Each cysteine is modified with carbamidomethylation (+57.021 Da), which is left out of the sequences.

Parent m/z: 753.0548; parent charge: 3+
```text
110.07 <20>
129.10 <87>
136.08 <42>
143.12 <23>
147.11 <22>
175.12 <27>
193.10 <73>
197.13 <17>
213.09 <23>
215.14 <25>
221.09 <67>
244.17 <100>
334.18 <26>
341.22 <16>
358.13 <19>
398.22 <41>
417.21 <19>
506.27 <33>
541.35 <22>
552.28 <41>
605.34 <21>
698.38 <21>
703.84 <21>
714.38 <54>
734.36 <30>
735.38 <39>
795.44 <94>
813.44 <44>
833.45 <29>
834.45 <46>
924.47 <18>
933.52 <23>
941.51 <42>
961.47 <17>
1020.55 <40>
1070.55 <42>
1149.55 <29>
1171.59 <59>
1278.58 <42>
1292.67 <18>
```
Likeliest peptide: AVDEKGWEYGITIPPDNKPK
Confidence in the match: 0.60
Other candidates: another sequence or form, probability 0.40
Explained peaks:
```text
110.07 <20> [?]
129.10 <87> [y1-H2O]
136.08 <42> [imm. Y]
143.12 <23> [a2]
147.11 <22> [y1]
175.12 <27> [?]
193.10 <73> [?]
197.13 <17> [?]
213.09 <23> [?]
215.14 <25> [?]
221.09 <67> [?]
244.17 <100> [y2]
334.18 <26> [?]
341.22 <16> [?]
358.13 <19> [?]
398.22 <41> [y7++]
417.21 <19> [?]
506.27 <33> [?]
541.35 <22> [?]
552.28 <41> [internal-PPDNK]
605.34 <21> [?]
698.38 <21> [y6]
703.84 <21> [?]
714.38 <54> [?]
734.36 <30> [?]
735.38 <39> [?]
795.44 <94> [y7]
813.44 <44> [?]
833.45 <29> [?]
834.45 <46> [?]
924.47 <18> [?]
933.52 <23> [?]
941.51 <42> [?]
961.47 <17> [?]
1020.55 <40> [?]
1070.55 <42> [?]
1149.55 <29> [?]
1171.59 <59> [?]
1278.58 <42> [?]
1292.67 <18> [?]
```
Likely co-fragmented peptide: GYLTEQVNQDLPK (2+, m/z 752.88): 221.09 b2 | 334.18 b3 | 714.38 y6 | 813.44 y7 | 941.51 y8 | 1070.55 y9 | 1171.59 y10

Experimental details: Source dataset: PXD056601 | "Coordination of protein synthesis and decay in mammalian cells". The sample was sourced from Mus musculus. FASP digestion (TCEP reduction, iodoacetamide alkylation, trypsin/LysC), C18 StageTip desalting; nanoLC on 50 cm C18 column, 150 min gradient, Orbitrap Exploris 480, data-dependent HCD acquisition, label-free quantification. The proteins underwent trypsin digestion. How were the spectra acquired? On Orbitrap Exploris 480, using HCD.